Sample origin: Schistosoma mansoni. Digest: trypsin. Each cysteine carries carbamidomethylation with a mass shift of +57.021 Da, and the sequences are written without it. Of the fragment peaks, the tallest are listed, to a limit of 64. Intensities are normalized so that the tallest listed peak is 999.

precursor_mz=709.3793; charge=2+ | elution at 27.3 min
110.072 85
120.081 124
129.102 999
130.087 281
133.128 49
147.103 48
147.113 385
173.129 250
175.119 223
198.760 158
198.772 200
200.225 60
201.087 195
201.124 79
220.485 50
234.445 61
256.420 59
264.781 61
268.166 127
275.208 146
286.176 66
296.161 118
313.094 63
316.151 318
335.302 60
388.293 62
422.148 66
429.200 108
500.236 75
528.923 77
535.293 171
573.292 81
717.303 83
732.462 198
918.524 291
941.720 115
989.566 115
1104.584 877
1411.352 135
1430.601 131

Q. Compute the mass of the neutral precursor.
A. Neutral mass = 2 × (m/z − 1.00728) = 1416.744 Da.

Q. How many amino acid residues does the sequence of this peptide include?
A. Number of residues: 13.

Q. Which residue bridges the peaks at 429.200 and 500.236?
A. The residue mass of alanine (A) is 71.037, which matches the gap of 71.036.

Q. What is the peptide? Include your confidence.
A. (+42.01)-ASIDAADKSEIKK, 99%

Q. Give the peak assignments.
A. 147.113 is y1; 275.208 is y2; 388.293 is y3; 732.462 is y6; 918.524 is y8; 989.566 is y9; 1104.584 is y10; 201.087 is b2; 429.200 is b4; 500.236 is b5; 129.102 is y1-H2O; 130.087 is y1-NH3; 296.161 is b3-H2O; 286.176 is a3; 173.129 is internal-SI-CO; 201.124 is internal-SI; 316.151 is internal-SID

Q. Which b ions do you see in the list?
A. b2, b4 and b5.

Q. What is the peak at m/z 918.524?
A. At m/z 918.524 the ion is y8, which denotes the last 8 residues (ADKSEIKK), charge 1+.

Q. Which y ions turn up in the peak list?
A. y1, y2, y3, y6, y8, y9 and y10.